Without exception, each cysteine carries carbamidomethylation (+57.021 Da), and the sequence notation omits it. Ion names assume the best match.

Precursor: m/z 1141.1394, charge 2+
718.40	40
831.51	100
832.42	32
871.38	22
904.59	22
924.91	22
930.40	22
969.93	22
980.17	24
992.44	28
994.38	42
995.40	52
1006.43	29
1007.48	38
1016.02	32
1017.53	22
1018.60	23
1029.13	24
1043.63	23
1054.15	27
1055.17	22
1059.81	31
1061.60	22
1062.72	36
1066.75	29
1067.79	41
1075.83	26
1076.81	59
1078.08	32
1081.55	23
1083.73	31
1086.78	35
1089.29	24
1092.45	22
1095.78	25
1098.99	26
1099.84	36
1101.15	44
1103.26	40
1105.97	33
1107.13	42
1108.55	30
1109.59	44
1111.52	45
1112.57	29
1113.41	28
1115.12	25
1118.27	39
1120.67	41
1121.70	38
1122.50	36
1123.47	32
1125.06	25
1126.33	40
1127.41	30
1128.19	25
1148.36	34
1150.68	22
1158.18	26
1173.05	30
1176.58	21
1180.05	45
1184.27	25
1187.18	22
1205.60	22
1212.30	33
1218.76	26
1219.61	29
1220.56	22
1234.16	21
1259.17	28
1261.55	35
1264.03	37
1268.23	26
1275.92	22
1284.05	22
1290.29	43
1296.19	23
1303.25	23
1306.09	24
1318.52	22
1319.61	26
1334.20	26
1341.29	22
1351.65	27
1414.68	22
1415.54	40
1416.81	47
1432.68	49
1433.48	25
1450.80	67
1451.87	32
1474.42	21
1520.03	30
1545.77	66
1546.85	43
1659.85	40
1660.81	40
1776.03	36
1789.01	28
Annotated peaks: y7 831.51; y8 930.40; y11 1319.61; y13 1545.77; y14 1659.85; b12 1351.65; b13 1450.80; b16 1776.03; b7-H2O 718.40; y10 or b11-H2O 1205.60; y7 13C 832.42; b13 13C 1451.87; y13 13C 1546.85
Candidate sequences:
#1 GVHTVKNPENFKVPLDVIFK (confidence 0.99)
Modified residues: none
Elemental formula: C107H169N27O28
Precursor error: +0.5 ppm
Intensity explained: 17%
Cleavages seen: 6 of 19
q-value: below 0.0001
Observed mass: 2280.264 Da
Order not fixed by the main ion series: G1-K6, P8-E9, N10-K12, P14-D16, V17-K20

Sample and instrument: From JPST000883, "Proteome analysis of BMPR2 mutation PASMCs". Sample: Mus musculus. Sample details: material: pulmonary artery smooth muscle cells; treatment: hypoxia. Digestion enzyme: trypsin. Spectra from Orbitrap Fusion ETD. MS2 resolution: low (0.5 m/z tolerance).